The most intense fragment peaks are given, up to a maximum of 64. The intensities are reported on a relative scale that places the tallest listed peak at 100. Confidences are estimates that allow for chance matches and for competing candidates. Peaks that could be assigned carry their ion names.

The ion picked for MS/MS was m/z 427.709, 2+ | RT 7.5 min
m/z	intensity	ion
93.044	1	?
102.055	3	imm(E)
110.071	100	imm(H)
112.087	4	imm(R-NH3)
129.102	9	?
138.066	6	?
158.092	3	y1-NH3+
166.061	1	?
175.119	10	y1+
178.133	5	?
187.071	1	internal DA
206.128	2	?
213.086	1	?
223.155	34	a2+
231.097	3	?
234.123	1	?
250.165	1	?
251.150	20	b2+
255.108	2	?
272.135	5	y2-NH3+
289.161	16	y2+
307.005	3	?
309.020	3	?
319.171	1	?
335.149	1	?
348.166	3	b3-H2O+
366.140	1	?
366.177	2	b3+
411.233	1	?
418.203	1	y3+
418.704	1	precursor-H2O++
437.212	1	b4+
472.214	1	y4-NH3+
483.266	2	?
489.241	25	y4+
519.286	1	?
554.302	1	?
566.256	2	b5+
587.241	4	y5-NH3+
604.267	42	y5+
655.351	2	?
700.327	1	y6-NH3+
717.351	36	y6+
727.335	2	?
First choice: HLDAENR, secure, 99%
Monoisotopic mass: 853.4042 Da
Share of listed intensity explained: 86%
Measured neutral mass: 853.403 Da
Order taken from the database: none

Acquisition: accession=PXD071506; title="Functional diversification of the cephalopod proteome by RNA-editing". Organisms in this study: Homo sapiens and Doryteuthis pealeii. Cleaved with trypsin. Instrument used: Orbitrap Exploris 480. Fragmentation used: HCD.